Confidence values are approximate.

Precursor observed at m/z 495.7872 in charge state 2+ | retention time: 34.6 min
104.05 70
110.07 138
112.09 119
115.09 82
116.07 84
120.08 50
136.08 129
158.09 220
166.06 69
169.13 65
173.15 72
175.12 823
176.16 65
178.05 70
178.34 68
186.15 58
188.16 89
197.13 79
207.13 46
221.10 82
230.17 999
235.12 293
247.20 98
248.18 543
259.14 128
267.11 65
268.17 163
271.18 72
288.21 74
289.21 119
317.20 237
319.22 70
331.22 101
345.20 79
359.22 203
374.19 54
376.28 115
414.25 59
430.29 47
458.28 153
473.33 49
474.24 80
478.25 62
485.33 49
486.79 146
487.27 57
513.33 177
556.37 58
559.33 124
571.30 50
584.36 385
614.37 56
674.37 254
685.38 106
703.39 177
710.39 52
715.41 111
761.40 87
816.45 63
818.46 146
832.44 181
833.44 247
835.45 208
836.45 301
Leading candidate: [TMT6plex]-SPVAMTR
How sure: 90%
Alternative assignments: none found
Modified residues: a TMT 6/10/11-plex tag on the N-terminus
Calculated mass: 989.5531 Da
Error: +6.8 ppm
Matched intensity: 44%
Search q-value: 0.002
Measured neutral mass: 989.560 Da
Order taken from the database: P2-V3
Fragment matches:
175.12,y1
478.25,y4
674.37,y6
317.20,b1
513.33,b3
584.36,b4
715.41,b5
816.45,b6
158.09,y1-NH3
259.14,y2-NH3
289.21,a1
485.33,a3
556.37,a4
487.27,precursor-NH3++
268.17,PVA internal
104.05,imm(M)
112.09,imm(R-NH3)
230.17,whole tag

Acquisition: Species in the dataset: Homo sapiens and Rattus norvegicus. Proteins were subjected to digestion with trypsin. Fragmentation: HCD; instrument: Orbitrap Fusion Lumos.